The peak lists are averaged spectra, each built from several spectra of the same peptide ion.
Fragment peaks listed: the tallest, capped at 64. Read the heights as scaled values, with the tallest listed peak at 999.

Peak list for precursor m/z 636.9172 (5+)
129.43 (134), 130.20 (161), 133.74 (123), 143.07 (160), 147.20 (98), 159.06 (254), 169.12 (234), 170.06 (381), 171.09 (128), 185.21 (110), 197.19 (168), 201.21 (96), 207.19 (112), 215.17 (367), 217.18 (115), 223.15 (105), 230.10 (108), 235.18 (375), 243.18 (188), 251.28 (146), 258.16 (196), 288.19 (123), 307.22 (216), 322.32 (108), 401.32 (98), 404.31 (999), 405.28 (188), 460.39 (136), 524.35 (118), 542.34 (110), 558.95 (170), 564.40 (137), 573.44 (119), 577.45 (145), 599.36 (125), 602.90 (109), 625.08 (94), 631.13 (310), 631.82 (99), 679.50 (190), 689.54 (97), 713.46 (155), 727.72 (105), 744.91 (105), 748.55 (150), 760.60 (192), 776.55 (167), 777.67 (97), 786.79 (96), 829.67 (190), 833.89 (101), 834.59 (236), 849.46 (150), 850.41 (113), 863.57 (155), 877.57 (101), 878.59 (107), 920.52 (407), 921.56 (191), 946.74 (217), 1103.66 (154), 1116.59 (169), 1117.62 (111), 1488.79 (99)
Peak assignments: 147.20 (y1 +K), 307.22 (y2 +C[+57.0215]), 404.31 (y3 +P), 849.46 (y7), 920.52 (y8 +A), 1116.59 (y10 +PV), 558.95 (y10^2), 829.67 (y15^2), 599.36 (y16^3 +H), 946.74 (y17^2 +P), 243.18 (b2 +LE), 564.40 (b5 +SPH), 748.55 (b7 +LA), 877.57 (b8 +E), 130.20 (y1-17), 215.17 (a2), 159.06 (imm(W)), 405.28 (y3 M+1), 921.56 (y8 M+1), 1117.62 (y10 M+1)
Suggested sequence: LESPHLAELDLAPHLFGSHPVAGSWDPC[+57.0215]K
Confidence: 90%
Modified residues: carbamidomethylation on C28 | Formula: C144H214N38O42S | Explained intensity: 42% | Cleavages seen: 13 of 28 | Residues whose order the peaks leave open: L1-E2, S3-H5, L6-A7, L9-A12, L15-H19, P20-V21, G23-D26

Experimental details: The sample is from Zea mays. Fragmentation = HCD. Low-resolution MS/MS; allow 0.5 m/z on fragment masses.